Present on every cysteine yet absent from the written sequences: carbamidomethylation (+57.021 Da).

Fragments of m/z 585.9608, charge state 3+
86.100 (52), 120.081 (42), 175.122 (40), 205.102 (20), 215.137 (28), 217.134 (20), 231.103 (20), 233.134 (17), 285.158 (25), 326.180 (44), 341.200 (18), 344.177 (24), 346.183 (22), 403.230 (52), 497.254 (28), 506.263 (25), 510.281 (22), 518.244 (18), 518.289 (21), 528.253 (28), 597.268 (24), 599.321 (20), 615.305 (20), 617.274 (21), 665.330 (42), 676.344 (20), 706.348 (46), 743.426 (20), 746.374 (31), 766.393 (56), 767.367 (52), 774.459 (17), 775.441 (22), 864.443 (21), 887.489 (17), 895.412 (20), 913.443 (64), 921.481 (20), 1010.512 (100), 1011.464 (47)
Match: ELTMASLPFTFDVER
Assignment confidence: probable
Formula: C79H122N18O25S; Monoisotopic mass: 1754.8549 Da; Error: +3.2 ppm; Backbone bonds with an ion: 6 of 14; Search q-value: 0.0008; Species: Homo sapiens; Stretches of unproven order: E1-T3, M4-L7, F9-T10, F11-D12, V13-E14
Assigned peaks: 120.081 = F immonium; 175.122 = y1; 215.137 = a2; 344.177 = b3; 346.183 = internal-LTM; 403.230 = y3; 528.253 = b5-H2O; 665.330 = y5; 746.374 = b7; 913.443 = y7; 1010.512 = y8

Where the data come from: Sample source (organism): Homo sapiens. The enzyme used for digestion was trypsin. MS/MS acquired on TripleTOF 5600.